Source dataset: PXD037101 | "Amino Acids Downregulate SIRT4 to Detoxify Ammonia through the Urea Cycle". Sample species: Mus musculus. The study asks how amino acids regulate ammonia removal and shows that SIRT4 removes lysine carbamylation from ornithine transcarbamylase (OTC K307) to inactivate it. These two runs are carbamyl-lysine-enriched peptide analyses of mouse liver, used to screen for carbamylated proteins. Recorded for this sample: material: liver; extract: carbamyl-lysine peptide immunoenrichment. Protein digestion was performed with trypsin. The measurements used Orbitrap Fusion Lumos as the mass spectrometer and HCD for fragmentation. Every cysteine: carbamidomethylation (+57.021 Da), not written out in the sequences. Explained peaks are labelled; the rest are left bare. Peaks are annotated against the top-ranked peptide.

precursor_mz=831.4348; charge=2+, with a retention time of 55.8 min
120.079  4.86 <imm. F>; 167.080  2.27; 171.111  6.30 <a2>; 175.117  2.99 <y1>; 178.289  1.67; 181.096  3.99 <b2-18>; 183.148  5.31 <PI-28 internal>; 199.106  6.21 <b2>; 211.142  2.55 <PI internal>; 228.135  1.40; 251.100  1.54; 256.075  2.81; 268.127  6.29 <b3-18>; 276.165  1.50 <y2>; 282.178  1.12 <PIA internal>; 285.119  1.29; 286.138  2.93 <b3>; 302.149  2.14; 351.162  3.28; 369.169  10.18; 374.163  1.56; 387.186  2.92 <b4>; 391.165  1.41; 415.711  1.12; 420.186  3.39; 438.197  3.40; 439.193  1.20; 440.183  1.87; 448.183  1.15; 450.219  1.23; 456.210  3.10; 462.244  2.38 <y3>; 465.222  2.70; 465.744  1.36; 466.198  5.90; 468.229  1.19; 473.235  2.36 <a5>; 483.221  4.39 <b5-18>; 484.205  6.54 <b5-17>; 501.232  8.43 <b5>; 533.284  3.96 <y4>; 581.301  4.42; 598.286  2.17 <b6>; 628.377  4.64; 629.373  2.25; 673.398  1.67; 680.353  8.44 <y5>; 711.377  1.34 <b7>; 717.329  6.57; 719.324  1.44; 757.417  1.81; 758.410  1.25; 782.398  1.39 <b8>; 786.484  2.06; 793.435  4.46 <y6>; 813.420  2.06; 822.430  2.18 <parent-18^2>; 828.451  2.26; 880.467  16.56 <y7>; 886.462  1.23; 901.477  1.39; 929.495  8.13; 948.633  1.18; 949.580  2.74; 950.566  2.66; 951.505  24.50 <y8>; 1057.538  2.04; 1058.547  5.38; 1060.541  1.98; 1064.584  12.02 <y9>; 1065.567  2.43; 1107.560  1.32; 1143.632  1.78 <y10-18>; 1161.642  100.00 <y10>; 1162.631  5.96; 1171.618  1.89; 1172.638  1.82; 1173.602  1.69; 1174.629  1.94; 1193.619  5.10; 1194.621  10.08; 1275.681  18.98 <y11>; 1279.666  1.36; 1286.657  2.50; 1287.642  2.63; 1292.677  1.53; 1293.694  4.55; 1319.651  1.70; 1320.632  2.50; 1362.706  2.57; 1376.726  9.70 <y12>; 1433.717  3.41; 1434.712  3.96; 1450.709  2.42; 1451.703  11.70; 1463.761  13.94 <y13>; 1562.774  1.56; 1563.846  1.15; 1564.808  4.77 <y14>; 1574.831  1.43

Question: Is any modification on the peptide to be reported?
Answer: No modification to report.

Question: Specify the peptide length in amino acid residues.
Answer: Number of residues: 15.

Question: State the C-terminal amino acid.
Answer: It is arginine (R).

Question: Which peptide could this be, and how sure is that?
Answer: PTSTNPIASIFAWTR (99%)